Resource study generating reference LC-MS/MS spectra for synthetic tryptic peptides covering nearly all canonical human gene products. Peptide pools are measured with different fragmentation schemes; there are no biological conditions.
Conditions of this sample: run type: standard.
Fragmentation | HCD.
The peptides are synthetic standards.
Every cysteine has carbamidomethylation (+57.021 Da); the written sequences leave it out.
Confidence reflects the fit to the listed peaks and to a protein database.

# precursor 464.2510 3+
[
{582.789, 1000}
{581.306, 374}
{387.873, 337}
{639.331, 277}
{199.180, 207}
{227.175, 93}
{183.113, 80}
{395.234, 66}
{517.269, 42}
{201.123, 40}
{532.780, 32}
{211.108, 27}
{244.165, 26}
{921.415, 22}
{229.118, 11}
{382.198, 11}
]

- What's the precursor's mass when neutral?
  Result 1389.731 Da; calc: (m/z − 1.00728) × 3.

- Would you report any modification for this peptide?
  No modification to report.

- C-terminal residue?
  K (lysine).

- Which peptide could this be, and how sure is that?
  #1 IIMEDERIFPK (99%)

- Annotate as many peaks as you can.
  582.789 = y9++ | 639.331 = y10++ | 199.180 = a2 | 227.175 = b2 | 395.234 = y6++ | 517.269 = y8++ | 244.165 = y2

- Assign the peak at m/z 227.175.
  The signal at m/z 227.175 corresponds to b2, namely the first 2 residues (II), charge 1+.

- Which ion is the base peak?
  The annotation at m/z 582.789 is y9++, which stands for the last 9 residues (MEDERIFPK), charge 2+.